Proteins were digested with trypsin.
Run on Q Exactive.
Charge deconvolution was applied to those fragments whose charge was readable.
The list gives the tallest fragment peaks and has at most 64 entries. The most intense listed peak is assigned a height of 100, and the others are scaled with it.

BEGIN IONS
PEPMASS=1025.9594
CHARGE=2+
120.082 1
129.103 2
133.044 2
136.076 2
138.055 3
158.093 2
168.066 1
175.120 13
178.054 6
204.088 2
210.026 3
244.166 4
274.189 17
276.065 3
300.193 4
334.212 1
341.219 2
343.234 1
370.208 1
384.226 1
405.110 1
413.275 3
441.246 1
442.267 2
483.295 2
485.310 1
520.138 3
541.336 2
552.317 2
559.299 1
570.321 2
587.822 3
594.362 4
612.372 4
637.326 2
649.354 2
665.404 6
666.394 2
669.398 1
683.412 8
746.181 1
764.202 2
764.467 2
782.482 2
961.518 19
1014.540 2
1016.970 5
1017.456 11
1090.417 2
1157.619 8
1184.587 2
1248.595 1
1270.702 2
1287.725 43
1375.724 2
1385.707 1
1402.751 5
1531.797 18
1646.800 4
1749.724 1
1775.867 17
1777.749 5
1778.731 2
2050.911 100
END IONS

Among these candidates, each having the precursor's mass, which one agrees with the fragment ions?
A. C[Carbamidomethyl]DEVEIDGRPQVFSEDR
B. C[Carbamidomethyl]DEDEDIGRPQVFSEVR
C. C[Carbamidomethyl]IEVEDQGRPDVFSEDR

B
The number of matched b and y ions is 5 for A, 14 for B and 1 for C.

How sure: very high
Fragment matches:
- immonium F, 120.08
- a1, 133.04
- y1-NH3, 158.09
- y1, 175.12
- y2, 274.19
- b2, 276.07
- b3, 405.11
- b4, 520.14
- y10++, 587.82
- b6, 764.20
- y8, 961.52
- parent-H2O++, 1016.97
- parent-NH3++, 1017.46
- b9, 1090.42
- y10-NH3, 1157.62
- y11-NH3, 1270.70
- y11, 1287.73
- y12, 1402.75
- y13, 1531.80
- y15, 1775.87
- b15, 1777.75